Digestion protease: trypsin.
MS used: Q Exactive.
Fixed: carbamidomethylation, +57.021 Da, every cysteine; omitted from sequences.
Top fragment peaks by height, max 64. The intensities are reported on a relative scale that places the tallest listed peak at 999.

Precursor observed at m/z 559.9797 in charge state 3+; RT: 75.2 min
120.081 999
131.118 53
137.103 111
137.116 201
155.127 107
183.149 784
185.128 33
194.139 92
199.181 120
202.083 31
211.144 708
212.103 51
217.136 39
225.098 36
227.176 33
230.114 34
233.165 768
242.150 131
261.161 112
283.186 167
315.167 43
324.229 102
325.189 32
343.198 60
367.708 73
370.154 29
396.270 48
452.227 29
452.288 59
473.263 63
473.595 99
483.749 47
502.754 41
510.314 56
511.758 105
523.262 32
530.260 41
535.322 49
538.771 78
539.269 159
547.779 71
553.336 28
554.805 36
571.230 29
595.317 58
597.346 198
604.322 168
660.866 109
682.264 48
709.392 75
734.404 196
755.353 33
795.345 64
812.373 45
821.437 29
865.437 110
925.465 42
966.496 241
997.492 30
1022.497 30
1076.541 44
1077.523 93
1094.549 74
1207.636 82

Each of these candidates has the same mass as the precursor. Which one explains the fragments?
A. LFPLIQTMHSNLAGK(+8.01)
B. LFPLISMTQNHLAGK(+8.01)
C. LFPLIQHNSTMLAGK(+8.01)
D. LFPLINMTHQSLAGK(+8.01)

The answer is A, LFPLIQTMHSNLAGK(+8.01).

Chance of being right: 99%
What each peak is:
immonium F 120.081
int. PL-CO 183.149
a2 233.165
int. PL 211.144
y9 966.496
y1-H2O 137.116
y6 597.346
y7 734.404
y11++ 604.322
y3 283.186
y10-NH3++ 539.269
int. IQ 242.150
int. LI-CO 199.181
b2 261.161
y8 865.437
y12++ 660.866
y1 155.127
int. PLI 324.229
y13+++ isotope 473.595
y10-NH3 1077.523
y2-H2O 194.139
y11 1207.636
y10-H2O++ 538.771
y13++ 709.392
y10 1094.549
y7++ 367.708
y10++ 547.779
y13+++ 473.263
int. IQT 343.198
int. PLIQ 452.288
y11-H2O++ 595.317
y5 510.314
int. QT-H2O 212.103
y4 396.270
y9++ 483.749
y10-H2O 1076.541
int. SNL 315.167
int. HS 225.098
int. QT 230.114
int. LA 185.128
int. LI 227.176
int. IQT-H2O 325.189
int. SN 202.083
int. TMH 370.154
int. HSNL 452.227
int. PLIQT 553.336